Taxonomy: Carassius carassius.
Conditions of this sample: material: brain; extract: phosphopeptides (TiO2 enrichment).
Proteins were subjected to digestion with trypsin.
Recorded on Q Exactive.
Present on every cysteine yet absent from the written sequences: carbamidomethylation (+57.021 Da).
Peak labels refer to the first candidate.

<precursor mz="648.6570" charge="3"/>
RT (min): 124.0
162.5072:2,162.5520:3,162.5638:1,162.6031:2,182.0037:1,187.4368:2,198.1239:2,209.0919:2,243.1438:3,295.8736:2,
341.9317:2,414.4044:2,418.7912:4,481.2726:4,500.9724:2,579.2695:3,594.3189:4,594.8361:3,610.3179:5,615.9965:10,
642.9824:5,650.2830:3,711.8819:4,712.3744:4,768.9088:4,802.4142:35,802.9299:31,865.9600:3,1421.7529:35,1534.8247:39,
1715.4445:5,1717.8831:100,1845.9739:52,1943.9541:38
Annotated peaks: 243.1438 b2, 481.2726 y7^2, 579.2695 y4, 594.3189 y9^2, 615.9965 precursor-H3PO4^3, 642.9824 precursor-NH3^3, 802.4142 y13-H3PO4^2, 1421.7529 y11, 1534.8247 y12, 1717.8831 y14-H3PO4, 1943.9541 precursor
Interpretation: KNS(+79.97)LSFPELLRPFCR (70%) or KNSLS(+79.97)FPELLRPFCR (30%)
Localization is not certain.
Neutral mass: 1942.949 Da